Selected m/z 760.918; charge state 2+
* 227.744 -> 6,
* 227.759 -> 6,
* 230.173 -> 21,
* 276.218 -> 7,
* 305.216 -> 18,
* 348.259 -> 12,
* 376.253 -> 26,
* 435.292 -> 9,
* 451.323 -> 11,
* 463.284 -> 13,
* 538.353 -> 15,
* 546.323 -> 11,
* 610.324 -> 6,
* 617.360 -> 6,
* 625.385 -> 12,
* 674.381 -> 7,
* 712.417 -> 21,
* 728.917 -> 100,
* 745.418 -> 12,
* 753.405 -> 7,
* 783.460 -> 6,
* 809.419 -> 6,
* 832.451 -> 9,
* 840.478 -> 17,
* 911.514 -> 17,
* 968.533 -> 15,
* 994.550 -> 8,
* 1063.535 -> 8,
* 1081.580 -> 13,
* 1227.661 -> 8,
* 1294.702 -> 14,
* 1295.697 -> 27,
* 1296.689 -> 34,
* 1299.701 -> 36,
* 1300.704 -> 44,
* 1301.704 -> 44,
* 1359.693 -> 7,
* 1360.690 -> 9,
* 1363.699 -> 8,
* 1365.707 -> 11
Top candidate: (tmtpro)-ASM(ox)AGASSSK(tmtpro), probability 99%
PTMs: a TMTpro tag on the N-terminus, oxidation on M3 and a TMTpro tag on K10 | Formula: C50[13C]14H111N13[15N]4O22S | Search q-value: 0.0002 | From protein: Treacle protein (TCOF1, Q13428)
Peaks accounted for:
451.323,y1 +K(tmtpro)
538.353,y2 +S
625.385,y3 +S
712.417,y4 +S
783.460,y5 +A
840.478,y6 +G
911.514,y7 +A
376.253,b1 +(tmtpro)-A
463.284,b2 +S
610.324,b3 +M(ox)
809.419,b6 +AGA
994.550,y8-CH4SO
1081.580,y9-CH4SO
546.323,b3-CH4SO
617.360,b4-CH4SO
674.381,b5-CH4SO
745.418,b6-CH4SO
832.451,b7-CH4SO
348.259,a1
435.292,a2
728.917,parent-CH4SO++
305.216,whole tag

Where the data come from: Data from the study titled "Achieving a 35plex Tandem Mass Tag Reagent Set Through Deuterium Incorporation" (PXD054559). Species of origin: Homo sapiens. Conditions of this sample: material: cells. Proteins were proteolysed with trypsin. Dissociation method: HCD.